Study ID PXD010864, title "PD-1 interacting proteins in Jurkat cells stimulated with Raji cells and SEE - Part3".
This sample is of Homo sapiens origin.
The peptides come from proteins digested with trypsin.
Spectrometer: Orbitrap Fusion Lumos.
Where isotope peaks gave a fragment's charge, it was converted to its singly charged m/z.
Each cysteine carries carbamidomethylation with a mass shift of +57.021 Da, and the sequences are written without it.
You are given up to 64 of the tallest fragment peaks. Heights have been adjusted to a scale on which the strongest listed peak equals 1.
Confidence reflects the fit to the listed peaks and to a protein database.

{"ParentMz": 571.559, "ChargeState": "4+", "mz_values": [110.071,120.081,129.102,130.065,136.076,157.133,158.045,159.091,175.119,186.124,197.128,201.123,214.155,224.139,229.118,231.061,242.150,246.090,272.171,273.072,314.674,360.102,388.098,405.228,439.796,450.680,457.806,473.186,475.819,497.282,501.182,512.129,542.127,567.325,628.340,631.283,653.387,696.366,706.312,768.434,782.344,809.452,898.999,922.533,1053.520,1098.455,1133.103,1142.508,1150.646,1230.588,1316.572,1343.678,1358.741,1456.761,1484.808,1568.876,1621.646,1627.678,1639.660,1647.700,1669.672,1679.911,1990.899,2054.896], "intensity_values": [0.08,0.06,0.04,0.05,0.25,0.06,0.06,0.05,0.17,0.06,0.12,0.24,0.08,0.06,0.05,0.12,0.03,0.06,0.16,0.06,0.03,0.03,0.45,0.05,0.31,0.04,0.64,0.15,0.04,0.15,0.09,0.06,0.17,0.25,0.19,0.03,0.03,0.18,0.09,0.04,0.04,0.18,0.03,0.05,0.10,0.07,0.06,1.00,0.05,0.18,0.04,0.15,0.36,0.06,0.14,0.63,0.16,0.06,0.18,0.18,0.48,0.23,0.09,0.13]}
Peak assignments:
175.119,y(1)
567.325,y(4)
696.366,y(5)
809.452,y(6)
405.228,y(6)²⁺
922.533,y(7)
1150.646,y(9)
1358.741,y(11)
1568.876,y(13)
898.999,y(15)²⁺
242.150,b(2)
1679.911,y(14)-H2O
224.139,b(2)-H2O
1230.588,b(11)-H2O
1343.678,b(12)-H2O
1456.761,b(13)-H2O
214.155,a(2)
110.071,H immonium
136.076,Y immonium
Possible sequences:
1) QLMNVEPIHADILLETYKR: almost certain, 99%
Mods: none; Theoretical neutral mass: 2282.2093 Da; Intensity explained: 32%; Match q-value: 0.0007; Observed mass: 2282.207 Da; Residues the ladder does not order: Q1-L2, M3-N4, V5-E6, P7-I8, H9-A10, D11-I12, T16-K18